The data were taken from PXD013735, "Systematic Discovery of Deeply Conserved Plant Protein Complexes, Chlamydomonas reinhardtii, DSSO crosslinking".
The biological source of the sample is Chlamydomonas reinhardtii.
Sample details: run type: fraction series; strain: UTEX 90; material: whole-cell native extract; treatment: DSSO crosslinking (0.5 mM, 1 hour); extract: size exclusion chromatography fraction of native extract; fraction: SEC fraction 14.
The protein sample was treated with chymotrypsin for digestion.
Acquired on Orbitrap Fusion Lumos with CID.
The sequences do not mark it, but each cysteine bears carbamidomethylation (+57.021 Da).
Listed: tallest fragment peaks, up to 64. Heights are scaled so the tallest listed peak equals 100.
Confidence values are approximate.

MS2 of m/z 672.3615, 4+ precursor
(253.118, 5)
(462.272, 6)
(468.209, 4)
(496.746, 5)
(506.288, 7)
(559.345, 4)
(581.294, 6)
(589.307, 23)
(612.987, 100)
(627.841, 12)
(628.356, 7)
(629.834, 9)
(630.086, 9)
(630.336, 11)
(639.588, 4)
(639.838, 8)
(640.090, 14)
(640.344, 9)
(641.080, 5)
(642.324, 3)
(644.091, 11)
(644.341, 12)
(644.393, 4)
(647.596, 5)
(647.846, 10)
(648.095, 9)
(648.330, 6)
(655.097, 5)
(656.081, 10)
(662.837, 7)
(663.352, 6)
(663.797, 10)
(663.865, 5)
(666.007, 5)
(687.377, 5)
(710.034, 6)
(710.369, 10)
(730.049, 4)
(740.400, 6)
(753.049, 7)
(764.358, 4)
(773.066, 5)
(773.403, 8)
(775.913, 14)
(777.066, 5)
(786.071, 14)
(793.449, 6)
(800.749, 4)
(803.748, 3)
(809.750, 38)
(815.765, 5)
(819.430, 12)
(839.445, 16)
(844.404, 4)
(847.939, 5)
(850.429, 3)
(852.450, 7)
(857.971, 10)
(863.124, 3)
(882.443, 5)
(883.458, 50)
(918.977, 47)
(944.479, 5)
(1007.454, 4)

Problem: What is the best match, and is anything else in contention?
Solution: VAAKEESEKEAVQRKSLEDEVAKL
Match confidence: almost certain, 99%

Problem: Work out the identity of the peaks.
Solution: 559.345 y5, 629.834 y22^4, 630.086 y22^4 M+1, 630.336 y22^4 M+2, 647.596 y23^4, 647.846 y23^4 M+1, 648.095 y23^4 M+2, 710.034 b19^3, 710.369 b19^3 M+1, 730.049 y19^3, 753.049 b20^3, 773.066 y20^3, 773.403 y20^3 M+1, 786.071 b21^3, 793.449 y14^2, 809.750 b22^3, 815.765 y21^3, 839.445 y22^3, 844.404 b8, 852.450 b23^3, 857.971 y15^2, 863.124 y23^3